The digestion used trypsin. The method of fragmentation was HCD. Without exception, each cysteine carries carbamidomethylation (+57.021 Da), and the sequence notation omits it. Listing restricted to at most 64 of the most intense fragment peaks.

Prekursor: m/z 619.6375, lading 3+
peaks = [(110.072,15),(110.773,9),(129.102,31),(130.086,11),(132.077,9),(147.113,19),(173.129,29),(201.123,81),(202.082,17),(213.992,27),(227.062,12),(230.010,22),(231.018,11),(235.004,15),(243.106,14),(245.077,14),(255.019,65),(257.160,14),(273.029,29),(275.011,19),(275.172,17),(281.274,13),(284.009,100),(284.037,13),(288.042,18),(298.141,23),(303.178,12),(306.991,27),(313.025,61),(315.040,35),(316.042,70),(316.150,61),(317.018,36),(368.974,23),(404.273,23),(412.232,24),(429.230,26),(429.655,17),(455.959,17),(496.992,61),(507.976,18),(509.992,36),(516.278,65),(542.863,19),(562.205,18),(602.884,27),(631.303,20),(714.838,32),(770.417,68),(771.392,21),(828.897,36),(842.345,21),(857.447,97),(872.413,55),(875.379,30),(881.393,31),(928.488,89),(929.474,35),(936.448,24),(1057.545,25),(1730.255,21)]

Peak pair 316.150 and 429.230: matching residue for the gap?
A gap of 113.080 fits leucine or isoleucine (L/I), residue mass 113.084.

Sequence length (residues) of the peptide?
17 residues in total.

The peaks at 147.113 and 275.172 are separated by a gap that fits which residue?
The gap equals 128.059 and corresponds to glutamine (Q), which has a residue mass of 128.059.

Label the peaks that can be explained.
y1 +K (147.11) | y2 +Q (275.17) | y3 +H (412.23) | y7 (770.42) | y8 +S (857.45) | y9 +A (928.49) | y13^2 (714.84) | y14^2 +I (771.39) | y15^2 +D (828.90) | y16^2 +S (872.41) | b2 +LS (201.12) | b3 +D (316.15) | b4 +I (429.23) | y1-18 (129.10) | y1-17 (130.09) | y2-18 (257.16) | b3-18 (298.14) | a2 (173.13) | Imm-H (110.07)

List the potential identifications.
LSDINQEEASGTSLHQK
Probability correct: 99%
Also possible: nothing close

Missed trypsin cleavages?
No, none.

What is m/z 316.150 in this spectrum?
For m/z 316.150, the assignment is b3: the first 3 residues (LSD), charge 1+.